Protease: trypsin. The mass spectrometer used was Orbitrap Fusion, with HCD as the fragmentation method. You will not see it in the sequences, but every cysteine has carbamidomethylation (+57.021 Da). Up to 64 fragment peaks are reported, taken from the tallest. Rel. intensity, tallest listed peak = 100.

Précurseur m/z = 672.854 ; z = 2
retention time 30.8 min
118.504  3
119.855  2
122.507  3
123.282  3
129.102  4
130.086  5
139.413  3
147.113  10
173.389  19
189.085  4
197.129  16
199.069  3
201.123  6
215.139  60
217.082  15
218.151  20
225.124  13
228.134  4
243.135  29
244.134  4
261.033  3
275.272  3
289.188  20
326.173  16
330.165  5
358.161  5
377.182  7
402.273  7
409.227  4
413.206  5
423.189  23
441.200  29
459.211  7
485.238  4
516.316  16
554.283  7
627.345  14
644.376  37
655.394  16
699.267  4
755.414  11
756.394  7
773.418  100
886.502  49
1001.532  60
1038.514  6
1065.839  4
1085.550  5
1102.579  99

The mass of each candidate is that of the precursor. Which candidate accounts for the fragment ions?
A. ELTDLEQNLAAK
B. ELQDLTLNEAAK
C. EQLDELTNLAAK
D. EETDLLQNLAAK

Choice A, ELTDLEQNLAAK. How many b and y ions match? 12 for A, 5 for B, 5 for C and 6 for D.

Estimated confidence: 0.99
Peak identities:
- y7, 773.42
- y10, 1102.58
- a2, 215.14
- y9, 1001.53
- y8, 886.50
- y6, 644.38
- b2, 243.14
- b4-H2O, 441.20
- y3, 289.19
- y2, 218.15
- b3-H2O, 326.17
- y5, 516.32
- internal TD, 217.08
- y6-NH3, 627.35
- b2-H2O, 225.12
- y7-H2O, 755.41
- y1, 147.11
- y4, 402.27
- b4, 459.21
- b5-H2O, 554.28
- y7-NH3, 756.39
- b9-H2O, 1038.51
- y2-NH3, 201.12
- internal LTD, 330.17
- internal DLE, 358.16
- y10-NH3, 1085.55
- y1-NH3, 130.09
- y1-H2O, 129.10
- internal LEQN, 485.24
- internal NL, 228.13